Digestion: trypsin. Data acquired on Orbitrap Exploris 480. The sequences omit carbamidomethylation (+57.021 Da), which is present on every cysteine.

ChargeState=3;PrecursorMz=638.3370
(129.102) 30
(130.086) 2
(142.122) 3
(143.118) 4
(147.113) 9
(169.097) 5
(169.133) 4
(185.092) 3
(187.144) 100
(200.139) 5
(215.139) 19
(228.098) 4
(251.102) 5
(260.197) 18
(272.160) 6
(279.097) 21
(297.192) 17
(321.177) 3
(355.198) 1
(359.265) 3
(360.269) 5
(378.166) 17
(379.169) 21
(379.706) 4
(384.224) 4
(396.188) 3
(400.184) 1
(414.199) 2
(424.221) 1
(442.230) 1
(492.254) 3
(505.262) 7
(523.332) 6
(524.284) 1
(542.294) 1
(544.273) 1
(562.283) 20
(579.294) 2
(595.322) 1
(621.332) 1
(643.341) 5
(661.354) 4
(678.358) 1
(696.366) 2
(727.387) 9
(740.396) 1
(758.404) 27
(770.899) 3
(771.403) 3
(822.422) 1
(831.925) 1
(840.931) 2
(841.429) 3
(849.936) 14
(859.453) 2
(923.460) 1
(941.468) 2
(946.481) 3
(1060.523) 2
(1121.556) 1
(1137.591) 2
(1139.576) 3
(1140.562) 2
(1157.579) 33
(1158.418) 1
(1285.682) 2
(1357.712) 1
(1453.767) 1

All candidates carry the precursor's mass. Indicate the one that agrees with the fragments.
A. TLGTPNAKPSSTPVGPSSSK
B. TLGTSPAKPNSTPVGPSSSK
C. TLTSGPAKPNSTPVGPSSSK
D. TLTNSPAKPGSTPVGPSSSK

B.

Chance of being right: 99%
Assignments:
| m/z | ion |
|---|---|
| 187.144 | a2 |
| 1157.579 | y12 |
| 129.102 | y1-H2O |
| 758.404 | y8 |
| 562.283 | y6 |
| 215.139 | b2 |
| 297.192 | int. PAK |
| 849.936 | y18^2 |
| 147.113 | y1 |
| 727.387 | y15^2 |
| 505.262 | y5 |
| 272.160 | b3 |
| 169.097 | int. PA |
| 643.341 | y13^2 |
| 200.139 | int. AK |
| 379.706 | y8^2 |
| 384.224 | int. SPAK |
| 661.354 | y7 |
| 841.429 | y18-H2O^2 13C |
| 771.403 | y16^2 13C |
| 185.092 | int. SP |
| 321.177 | y3 |
| 1139.576 | y12-H2O |
| 770.899 | y16^2 |
| 946.481 | y10 |
| 696.366 | b15-NH3^2 |
| 130.086 | y1-NH3 |
| 840.931 | y18-H2O^2 |
| 1140.562 | y12-NH3 |
| 859.453 | y9 |
| 1060.523 | y11 |
| 1137.591 | b12-H2O |
| 1285.682 | y13 |
| 579.294 | y12^2 |
| 1453.767 | y15 |
| 355.198 | b4-H2O |
| 740.396 | y8-H2O |
| 831.925 | b18-NH3^2 |
| 544.273 | y6-H2O |
| 442.230 | b5-H2O |
| 400.184 | int. PNST |
| 595.322 | int. PAKPNS |